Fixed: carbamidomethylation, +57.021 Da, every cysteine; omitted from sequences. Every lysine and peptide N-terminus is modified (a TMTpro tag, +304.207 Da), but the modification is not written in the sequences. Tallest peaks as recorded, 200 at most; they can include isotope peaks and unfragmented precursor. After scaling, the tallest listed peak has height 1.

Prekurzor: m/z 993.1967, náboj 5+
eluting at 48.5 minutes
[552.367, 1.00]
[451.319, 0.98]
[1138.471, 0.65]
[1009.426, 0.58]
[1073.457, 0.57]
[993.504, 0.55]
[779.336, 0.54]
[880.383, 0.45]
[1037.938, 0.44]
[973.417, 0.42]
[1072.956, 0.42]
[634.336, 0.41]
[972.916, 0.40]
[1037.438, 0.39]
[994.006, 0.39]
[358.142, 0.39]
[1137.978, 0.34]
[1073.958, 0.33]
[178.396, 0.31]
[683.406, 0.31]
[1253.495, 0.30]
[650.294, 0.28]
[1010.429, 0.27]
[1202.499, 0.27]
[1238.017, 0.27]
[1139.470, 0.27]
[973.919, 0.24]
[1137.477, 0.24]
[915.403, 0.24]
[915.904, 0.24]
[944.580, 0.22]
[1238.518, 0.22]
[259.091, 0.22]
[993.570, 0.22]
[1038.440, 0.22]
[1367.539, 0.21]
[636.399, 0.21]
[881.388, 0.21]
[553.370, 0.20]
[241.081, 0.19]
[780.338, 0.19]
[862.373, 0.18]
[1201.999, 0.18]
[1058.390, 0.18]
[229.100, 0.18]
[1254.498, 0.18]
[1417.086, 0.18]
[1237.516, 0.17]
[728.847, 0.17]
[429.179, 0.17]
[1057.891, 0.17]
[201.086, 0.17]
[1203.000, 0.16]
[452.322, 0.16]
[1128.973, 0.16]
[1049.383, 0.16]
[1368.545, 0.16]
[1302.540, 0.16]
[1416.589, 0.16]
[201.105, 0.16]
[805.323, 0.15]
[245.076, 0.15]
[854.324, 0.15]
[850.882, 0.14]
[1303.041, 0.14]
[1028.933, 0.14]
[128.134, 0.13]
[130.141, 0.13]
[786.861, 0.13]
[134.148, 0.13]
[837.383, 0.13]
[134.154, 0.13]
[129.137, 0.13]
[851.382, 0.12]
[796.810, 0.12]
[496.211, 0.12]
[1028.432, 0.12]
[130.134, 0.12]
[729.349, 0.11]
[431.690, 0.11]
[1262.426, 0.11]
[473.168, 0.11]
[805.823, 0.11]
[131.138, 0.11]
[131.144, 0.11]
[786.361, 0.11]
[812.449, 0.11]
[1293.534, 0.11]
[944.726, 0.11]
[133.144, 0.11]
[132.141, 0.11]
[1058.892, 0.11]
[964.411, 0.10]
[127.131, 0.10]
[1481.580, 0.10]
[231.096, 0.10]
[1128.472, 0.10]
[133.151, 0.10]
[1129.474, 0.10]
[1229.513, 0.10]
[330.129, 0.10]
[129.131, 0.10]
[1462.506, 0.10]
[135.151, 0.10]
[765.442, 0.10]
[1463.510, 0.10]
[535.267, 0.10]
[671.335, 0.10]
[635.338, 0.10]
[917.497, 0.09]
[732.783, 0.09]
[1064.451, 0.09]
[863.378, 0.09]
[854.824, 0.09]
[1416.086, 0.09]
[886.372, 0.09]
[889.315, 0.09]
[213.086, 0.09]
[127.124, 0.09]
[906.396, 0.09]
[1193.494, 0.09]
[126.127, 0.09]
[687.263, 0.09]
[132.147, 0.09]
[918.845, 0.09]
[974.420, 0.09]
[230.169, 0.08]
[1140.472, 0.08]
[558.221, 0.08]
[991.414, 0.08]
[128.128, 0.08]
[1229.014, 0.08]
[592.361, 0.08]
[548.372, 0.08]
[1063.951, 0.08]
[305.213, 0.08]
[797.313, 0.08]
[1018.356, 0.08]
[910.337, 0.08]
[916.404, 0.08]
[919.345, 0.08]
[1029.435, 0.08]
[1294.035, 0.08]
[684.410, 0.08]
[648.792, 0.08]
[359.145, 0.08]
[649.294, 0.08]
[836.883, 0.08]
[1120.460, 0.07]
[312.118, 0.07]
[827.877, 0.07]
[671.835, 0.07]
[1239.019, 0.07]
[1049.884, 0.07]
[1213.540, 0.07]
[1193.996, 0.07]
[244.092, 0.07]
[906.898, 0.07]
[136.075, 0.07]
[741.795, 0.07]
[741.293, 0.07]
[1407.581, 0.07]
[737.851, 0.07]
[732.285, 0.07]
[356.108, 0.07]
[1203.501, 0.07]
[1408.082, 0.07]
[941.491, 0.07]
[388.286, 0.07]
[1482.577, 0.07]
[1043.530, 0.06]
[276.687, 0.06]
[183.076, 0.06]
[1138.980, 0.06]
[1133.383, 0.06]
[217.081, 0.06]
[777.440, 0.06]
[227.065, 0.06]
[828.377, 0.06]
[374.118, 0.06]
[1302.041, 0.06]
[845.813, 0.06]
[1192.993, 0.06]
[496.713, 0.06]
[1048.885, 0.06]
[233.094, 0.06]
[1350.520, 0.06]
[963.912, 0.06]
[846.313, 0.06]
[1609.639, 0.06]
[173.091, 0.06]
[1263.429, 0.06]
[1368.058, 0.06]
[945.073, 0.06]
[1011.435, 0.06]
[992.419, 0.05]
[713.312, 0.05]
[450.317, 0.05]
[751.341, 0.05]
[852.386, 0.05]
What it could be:
1) DDDETEEDNNQDEYDPMEAEEAEDEEDDRDEEEMTK [99%]
Molecular formula: C184[13C]14H295N45[15N]4O95S2; Calculated monoisotopic mass: 4960.9552 Da; Error: -1.6 ppm; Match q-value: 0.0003; Stretches of unproven order: D1-D2, D12-D15, P16-M17, R29-E31
Explained peaks: reporter = 126.127; reporter = 127.124; reporter = 127.131; reporter = 128.128; reporter = 128.134; reporter = 129.131; reporter = 129.137; reporter = 130.134; reporter = 130.141; reporter = 131.138; reporter = 131.144; reporter = 132.141; reporter = 132.147; reporter = 133.144; reporter = 133.151; reporter = 134.148; reporter = 134.154; reporter = 135.151; imm Y = 136.075; int EA-CO = 173.091; int EA-H2O = 183.076; int EA = 201.086; int PM-CO = 201.105; int DP = 213.086; int DE-CO = 217.081; int DE-H2O = 227.065; int PM = 229.100; int ET = 231.096; int MT = 233.094; int EE-H2O = 241.081; int QD = 244.092; int DE = 245.076; int EE = 259.091; y2^2 = 276.687; intact tag = 305.213; int EAE-H2O = 312.118; int EAE = 330.129; int EED-H2O = 356.108; int PME = 358.142; int PME iso1 = 359.145; int EED = 374.118; int PMEA = 429.179; y1 = 451.319; y1 iso1 = 452.322; int DPME = 473.168; b2 = 535.267; y2 = 552.367; y2 iso1 = 553.370; int PMEAE = 558.221; b3 = 650.294; y8^2 = 671.335; y8^2 iso1 = 671.835; y3 = 683.406; y3 iso1 = 684.410; int PMEAEE = 687.263; y9^2 = 728.847; y9^2 iso1 = 729.349; a4 = 751.341; b4 = 779.336; b4 iso1 = 780.338; y10^2 = 786.361; y10^2 iso1 = 786.861; y4 = 812.449; y11^2 = 850.882; y11^2 iso1 = 851.382; a5 = 852.386; b5-H2O = 862.373; b5-H2O iso1 = 863.378; b5 = 880.383; b5 iso1 = 881.388; y12-H2O^2 = 906.396; y12-H2O^2 iso1 = 906.898; y12^2 = 915.403; y12^2 iso1 = 915.904; y12^2 iso2 = 916.404; y5 = 941.491; y13-H2O^2 = 963.912; y13-NH3^2 = 964.411; y13^2 = 972.916; y13^2 iso1 = 973.417; y13^2 iso2 = 973.919; y13^2 iso3 = 974.420; b6-H2O = 991.414; b6-H2O iso1 = 992.419; b6 = 1009.426; b6 iso1 = 1010.429; b6 iso2 = 1011.435; y14-H2O^2 = 1028.432; y14-H2O^2 iso1 = 1028.933; y14-H2O^2 iso2 = 1029.435; y14^2 = 1037.438; y14^2 iso1 = 1037.938; y14^2 iso2 = 1038.440; y15-H2O^2 = 1063.951; y15-H2O^2 iso1 = 1064.451; y15^2 = 1072.956; y15^2 iso1 = 1073.457; y15^2 iso2 = 1073.958; b7-H2O = 1120.460; y16-H2O^2 = 1128.472; y16-NH3^2 = 1128.973; y16-NH3^2 iso1 = 1129.474; y16^2 = 1137.477; y16^2 iso1 = 1137.978; b7 = 1138.471; b7 iso1 = 1139.470; b7 iso2 = 1140.472; y17-H2O^2 = 1192.993; y17-H2O^2 iso1 = 1193.494; y17-H2O^2 iso2 = 1193.996; y17^2 = 1201.999; y17^2 iso1 = 1202.499; y17^2 iso2 = 1203.000; y17^2 iso3 = 1203.501; y18-NH3^2 = 1229.014; y18-NH3^2 iso1 = 1229.513; y18^2 = 1237.516; y18^2 iso1 = 1238.017; y18^2 iso2 = 1238.518; y18^2 iso3 = 1239.019; b8 = 1253.495; b8 iso1 = 1254.498; y19-NH3^2 = 1293.534; y19-NH3^2 iso1 = 1294.035; y19^2 = 1302.041; y19^2 iso1 = 1302.540; y19^2 iso2 = 1303.041; b9-NH3 = 1350.520; b9 = 1367.539; b9 iso1 = 1368.545; y21-NH3^2 = 1407.581; y21-NH3^2 iso1 = 1408.082; y21^2 = 1416.086; y21^2 iso1 = 1416.589; y21^2 iso2 = 1417.086; b10 = 1481.580; b10 iso1 = 1482.577; b11 = 1609.639

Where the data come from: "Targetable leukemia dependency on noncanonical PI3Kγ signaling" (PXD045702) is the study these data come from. Material from Homo sapiens was analysed. Conditions of this sample: extract: phosphopeptide enrichment (Fe-NTA). Enzyme: trypsin. Spectra were recorded on Orbitrap Fusion Lumos using HCD fragmentation.